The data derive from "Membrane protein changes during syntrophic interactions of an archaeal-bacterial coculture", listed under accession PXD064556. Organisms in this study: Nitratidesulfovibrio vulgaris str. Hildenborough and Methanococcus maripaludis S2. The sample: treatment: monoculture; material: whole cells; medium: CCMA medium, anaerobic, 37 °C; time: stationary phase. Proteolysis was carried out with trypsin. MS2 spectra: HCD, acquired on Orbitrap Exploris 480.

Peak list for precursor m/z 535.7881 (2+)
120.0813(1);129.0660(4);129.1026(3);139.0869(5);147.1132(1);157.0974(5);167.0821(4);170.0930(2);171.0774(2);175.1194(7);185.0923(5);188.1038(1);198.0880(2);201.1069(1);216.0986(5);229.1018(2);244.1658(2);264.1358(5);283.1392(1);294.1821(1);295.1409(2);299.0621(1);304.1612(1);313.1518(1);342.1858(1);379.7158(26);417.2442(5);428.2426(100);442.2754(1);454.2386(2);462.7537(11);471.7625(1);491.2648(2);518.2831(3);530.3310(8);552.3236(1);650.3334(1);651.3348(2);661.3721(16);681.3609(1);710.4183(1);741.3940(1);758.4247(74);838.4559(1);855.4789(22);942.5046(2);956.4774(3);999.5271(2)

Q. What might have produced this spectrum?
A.
#1 AGSPPMILER (prob. 0.99)

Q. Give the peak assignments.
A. 428.2426: y7++; 758.4247: y6; 379.7158: y6++; 855.4789: y7; 661.3721: y5; 462.7537: y8-H2O++; 530.3310: y4; 175.1194: y1; 157.0974: internal-SP-CO; 417.2442: y3; 216.0986: b3; 185.0923: internal-SP; 129.0660: b2; 167.0821: internal-SP-H2O; 999.5271: y9; 942.5046: y8; 198.0880: b3-H2O; 229.1018: internal-PM; 491.2648: y9-H2O++; 295.1409: b4-H2O; 304.1612: y2; 741.3940: y6-NH3; 201.1069: internal-PM-CO; 342.1858: internal-PMI; 471.7625: y8++; 681.3609: internal-PPMILE; 188.1038: a3; 313.1518: b4; 838.4559: y7-NH3; 552.3236: internal-PPMIL